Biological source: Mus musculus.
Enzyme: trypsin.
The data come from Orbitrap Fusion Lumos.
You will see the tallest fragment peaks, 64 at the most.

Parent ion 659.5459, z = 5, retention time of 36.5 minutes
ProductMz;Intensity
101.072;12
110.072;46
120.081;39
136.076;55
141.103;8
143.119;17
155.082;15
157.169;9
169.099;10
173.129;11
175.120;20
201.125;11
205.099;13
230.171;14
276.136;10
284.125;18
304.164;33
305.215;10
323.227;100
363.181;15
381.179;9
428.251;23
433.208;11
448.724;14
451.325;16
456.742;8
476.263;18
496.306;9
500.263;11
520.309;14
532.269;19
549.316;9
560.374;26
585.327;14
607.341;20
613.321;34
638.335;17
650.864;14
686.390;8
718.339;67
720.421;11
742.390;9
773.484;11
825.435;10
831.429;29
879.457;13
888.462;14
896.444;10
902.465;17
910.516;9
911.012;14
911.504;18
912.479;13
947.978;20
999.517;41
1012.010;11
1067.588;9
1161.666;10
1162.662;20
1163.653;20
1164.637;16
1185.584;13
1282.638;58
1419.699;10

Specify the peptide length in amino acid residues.
Peptide length = 29 residues.

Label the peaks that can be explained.
175.120 y1 +R
304.164 y2 +E
433.208 y3 +E
718.339 y6 +GEV
831.429 y7 +L
902.465 y8 +A
999.517 y9 +P
500.263 y9²⁺
1185.584 y11 +GE
1282.638 y12 +P
1419.699 y13 +H
947.978 y18²⁺
1012.010 y20²⁺ +GA
720.421 b4
141.103 int(AP-CO)
155.082 int(PG)
169.099 int(AP)
205.099 int(FG)
276.136 int(FGA)
284.125 int(PGE)
363.181 int(APGH)
381.179 int(PGEP)
476.263 int(PGHAL)
613.321 int(PGHALH)
101.072 imm. Q
110.072 imm. H
120.081 imm. F
136.076 imm. Y
305.215 cleaved tag

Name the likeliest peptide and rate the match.
(tmtpro)-LSSQYAAVFGAPGHALHPGEPALGEVEER - 99%

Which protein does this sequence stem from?
Microtubule-associated protein 1A (Map1a, Q9QYR6), residues 950 to 978.

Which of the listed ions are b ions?
b4.

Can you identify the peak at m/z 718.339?
m/z 718.339: y6, the last 6 residues (GEVEER), charge 1+.

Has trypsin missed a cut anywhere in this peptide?
It has none.